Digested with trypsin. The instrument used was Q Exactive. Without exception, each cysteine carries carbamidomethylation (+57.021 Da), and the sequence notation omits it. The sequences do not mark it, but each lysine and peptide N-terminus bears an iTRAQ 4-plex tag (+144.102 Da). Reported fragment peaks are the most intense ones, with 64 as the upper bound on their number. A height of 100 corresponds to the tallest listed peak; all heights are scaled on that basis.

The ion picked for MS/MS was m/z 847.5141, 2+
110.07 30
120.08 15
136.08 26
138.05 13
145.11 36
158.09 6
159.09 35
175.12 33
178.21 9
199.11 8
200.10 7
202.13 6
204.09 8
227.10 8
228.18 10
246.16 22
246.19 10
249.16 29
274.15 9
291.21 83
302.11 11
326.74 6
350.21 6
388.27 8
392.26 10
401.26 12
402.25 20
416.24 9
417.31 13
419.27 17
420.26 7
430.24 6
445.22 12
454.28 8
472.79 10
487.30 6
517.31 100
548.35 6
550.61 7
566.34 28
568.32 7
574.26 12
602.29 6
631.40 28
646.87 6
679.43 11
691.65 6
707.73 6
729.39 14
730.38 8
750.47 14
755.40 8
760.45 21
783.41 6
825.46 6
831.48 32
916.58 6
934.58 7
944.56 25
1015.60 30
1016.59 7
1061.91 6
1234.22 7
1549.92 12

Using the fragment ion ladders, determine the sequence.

Neutral precursor mass: 1693.014 Da, from m/z 847.5141 at charge 2+.

The y ladder begins at 19.018 (water plus a proton) and is read from the C-terminus:
y1 291.21: +272.19 = K(+144.10)
y2 419.27: +128.06 = Q
y3 566.34: +147.07 = F
y4 679.43: +113.09 = L/I
y5 750.47: +71.04 = A
y7 934.58: +184.11 = tentatively A + L/I, order unknown
The last y ion falls 759.44 short of MH+, which corresponds to a gap, left open

b series, read from the N-terminus, beginning at a proton (1.007):
b1 417.31: +416.30 = K(+144.10) with the terminal +144.10
b3 631.40: +214.09 = tentatively D + V, order unknown
b4 760.45: +129.05 = E
b5 831.48: +71.03 = A
b6 944.56: +113.08 = L/I
b7 1015.60: +71.04 = A

Together the steps give K<214.09>EALALFQK, with each open stretch written as its mass. I and L are not distinguished.

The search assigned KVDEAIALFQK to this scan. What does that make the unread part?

The gap of 214.09 is VD, calculated 214.095.
Whole peptide: calculated 1693.014 Da, measured 1693.014.

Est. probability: 0.99
Peak identities: {"120.08": "imm. F", "145.11": "tag ion", "291.21": "y1", "401.26": "y2-H2O", "402.25": "y2-NH3", "416.24": "b5^2", "417.31": "b1", "419.27": "y2", "472.79": "b6^2", "566.34": "y3", "631.40": "b3", "679.43": "y4", "750.47": "y5", "760.45": "b4", "831.48": "b5", "934.58": "y7", "944.56": "b6", "1015.60": "b7"}